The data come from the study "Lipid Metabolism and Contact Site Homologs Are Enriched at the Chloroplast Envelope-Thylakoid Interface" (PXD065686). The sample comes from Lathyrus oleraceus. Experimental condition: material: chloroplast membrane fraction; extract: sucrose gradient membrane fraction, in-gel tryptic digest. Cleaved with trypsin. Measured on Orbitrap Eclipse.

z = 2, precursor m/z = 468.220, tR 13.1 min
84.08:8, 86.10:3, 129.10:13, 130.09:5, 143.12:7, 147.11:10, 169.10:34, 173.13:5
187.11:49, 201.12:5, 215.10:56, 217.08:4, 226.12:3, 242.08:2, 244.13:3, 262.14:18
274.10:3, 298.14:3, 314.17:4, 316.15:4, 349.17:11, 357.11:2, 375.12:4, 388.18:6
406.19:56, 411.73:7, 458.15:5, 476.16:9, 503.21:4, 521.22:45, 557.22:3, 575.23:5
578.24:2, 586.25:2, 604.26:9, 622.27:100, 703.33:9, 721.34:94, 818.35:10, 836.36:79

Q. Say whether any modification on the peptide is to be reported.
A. No modifications to list.

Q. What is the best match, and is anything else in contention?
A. VDVTDGSDK, 0.99

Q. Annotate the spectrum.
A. y1+ 147.11; y2+ 262.14; y3+ 349.17; y4+ 406.19; y5+ 521.22; y6+ 622.27; y7+ 721.34; y8+ 836.36; b2+ 215.10; b3+ 314.17; y1-H2O+ 129.10; y1-NH3+ 130.09; y2-H2O+ 244.13; y4-H2O+ 388.18; y5-H2O+ 503.21; y6-H2O+ 604.26; y7-H2O+ 703.33; y8-H2O+ 818.35; a2+ 187.11; int. VT-CO 173.13; int. VT 201.12; int. TD 217.08; int. TDG 274.10; int. DVT-H2O 298.14; int. DVT 316.15; int. DGSD 375.12; imm. K-NH3 84.08